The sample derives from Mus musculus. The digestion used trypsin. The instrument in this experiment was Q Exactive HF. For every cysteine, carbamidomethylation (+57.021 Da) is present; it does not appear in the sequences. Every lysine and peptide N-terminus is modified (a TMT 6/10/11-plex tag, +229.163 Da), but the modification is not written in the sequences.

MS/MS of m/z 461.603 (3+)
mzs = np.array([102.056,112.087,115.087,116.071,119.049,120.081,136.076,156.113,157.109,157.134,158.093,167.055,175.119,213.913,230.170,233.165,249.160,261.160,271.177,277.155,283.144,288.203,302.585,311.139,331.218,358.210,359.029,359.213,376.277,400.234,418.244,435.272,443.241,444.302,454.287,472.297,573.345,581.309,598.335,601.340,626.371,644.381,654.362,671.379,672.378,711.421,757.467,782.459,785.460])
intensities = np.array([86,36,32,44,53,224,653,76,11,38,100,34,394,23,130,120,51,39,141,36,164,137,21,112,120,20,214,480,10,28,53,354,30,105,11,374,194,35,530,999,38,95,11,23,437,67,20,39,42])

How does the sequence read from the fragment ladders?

Precursor (3+) at m/z 461.603: neutral mass 1381.787 Da.

y ions read from the C-terminal end; the starting point is water plus a proton (19.018):
y1 175.119: +156.101 = R
y2 288.203: +113.084 = L/I
y3 435.272: +147.069 = F
y4 598.335: +163.063 = Y
y5 711.421: +113.086 = L/I
y6 782.459: +71.038 = A
From the last y ion up to MH+: 600.34 = a gap, not read here

b ladder, starting at 1.007 for a proton, read from the N-terminus:
b1 359.213: +358.206 = E with the terminal +229.16
b2 472.297: +113.084 = L/I
b3 601.340: +129.043 = E
b4 672.378: +71.038 = A
b5 785.460: +113.082 = L/I

Peptide match ELEALYFLR; calc. mass 1381.781 Da. These steps cannot tell L from I.

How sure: almost certain, 99%
Explained peaks:
601.340  b3
136.076  imm. Y
598.335  y4
359.213  b1
672.378  b4
175.119  y1
472.297  b2
435.272  y3
120.081  imm. F
573.345  a3
283.144  internal-YF-CO
271.177  y2-NH3
288.203  y2
230.170  cleaved tag
233.165  internal-FL-CO
331.218  a1
311.139  internal-YF
444.302  a2
158.093  y1-NH3
644.381  a4
102.056  imm. E
711.421  y5
418.244  y3-NH3
249.160  internal-LY-CO
785.460  b5
782.459  y6
261.160  internal-FL
112.087  imm. R-NH3
277.155  internal-LY
581.309  y4-NH3
757.467  a5
157.109  y1-H2O
654.362  b4-H2O
454.287  b2-H2O